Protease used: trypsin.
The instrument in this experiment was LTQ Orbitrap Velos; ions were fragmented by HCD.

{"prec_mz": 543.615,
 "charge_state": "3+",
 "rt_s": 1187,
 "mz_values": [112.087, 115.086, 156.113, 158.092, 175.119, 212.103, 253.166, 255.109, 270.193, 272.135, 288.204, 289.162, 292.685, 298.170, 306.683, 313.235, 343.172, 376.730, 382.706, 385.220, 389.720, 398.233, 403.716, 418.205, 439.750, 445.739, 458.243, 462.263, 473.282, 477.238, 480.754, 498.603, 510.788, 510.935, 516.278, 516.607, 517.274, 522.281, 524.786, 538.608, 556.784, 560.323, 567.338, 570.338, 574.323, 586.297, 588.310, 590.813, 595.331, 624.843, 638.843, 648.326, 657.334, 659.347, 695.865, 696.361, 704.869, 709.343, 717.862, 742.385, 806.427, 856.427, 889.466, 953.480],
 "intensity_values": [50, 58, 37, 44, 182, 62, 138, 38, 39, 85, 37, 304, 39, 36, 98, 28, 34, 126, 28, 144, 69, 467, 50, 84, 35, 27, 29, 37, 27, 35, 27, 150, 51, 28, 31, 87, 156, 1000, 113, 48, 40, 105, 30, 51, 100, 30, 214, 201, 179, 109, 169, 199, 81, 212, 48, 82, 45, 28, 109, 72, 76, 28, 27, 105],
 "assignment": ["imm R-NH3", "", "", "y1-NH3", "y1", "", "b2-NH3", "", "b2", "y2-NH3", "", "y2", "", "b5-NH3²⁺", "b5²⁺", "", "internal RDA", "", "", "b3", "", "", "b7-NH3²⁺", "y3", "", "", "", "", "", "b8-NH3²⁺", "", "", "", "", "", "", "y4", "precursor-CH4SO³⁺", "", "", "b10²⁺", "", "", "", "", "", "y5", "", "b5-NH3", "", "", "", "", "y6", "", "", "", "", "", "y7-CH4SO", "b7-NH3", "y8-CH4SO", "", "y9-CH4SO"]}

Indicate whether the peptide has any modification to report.
Yes. Modification list: oxidation on M8.

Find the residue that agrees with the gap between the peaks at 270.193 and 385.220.
Gap 115.027: aspartate (D), residue mass 115.027.

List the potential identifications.
LRDARPNM[Oxidation]AAVENR
Confidence: high, 99%

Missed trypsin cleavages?
Yes, 1; the enzyme did not cut after R2.

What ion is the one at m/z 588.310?
m/z 588.310 represents y5, namely the last 5 residues (AVENR), charge 1+.